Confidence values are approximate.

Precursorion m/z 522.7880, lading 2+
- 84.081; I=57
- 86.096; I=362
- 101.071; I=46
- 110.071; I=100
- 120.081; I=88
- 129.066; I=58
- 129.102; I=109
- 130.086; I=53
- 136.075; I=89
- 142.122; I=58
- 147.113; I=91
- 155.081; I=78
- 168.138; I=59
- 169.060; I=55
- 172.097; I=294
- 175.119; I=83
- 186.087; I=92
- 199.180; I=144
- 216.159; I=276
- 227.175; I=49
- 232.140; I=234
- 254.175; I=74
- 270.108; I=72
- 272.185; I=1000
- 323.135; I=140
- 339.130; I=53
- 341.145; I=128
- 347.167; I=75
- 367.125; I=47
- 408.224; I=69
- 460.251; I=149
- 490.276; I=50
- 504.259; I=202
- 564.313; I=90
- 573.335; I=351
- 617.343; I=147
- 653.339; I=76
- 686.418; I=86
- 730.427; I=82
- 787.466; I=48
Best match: EGATLLLDGR
Confidence: tentative
Not ruled out: EGATILLDGR (tentative)
The I/L forms fit the peaks equally well.
Precursor neutral mass: 1043.561 Da
Interpreted peaks, taking the likeliest candidate:
- 86.10: L/I immonium
- 169.06: b2-H2O
- 175.12: y1
- 232.14: y2
- 341.15: b4-H2O
- 347.17: y3
- 460.25: y4
- 573.34: y5
- 686.42: y6
- 787.47: y7

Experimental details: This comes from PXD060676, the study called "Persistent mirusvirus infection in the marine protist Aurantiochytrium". Experimental condition: organism: Aurantiochytrium limacinum; strain: ATCC MYA-1381. Peptides were generated by digestion with trypsin. MS2 spectra: HCD, acquired on Orbitrap Fusion Lumos.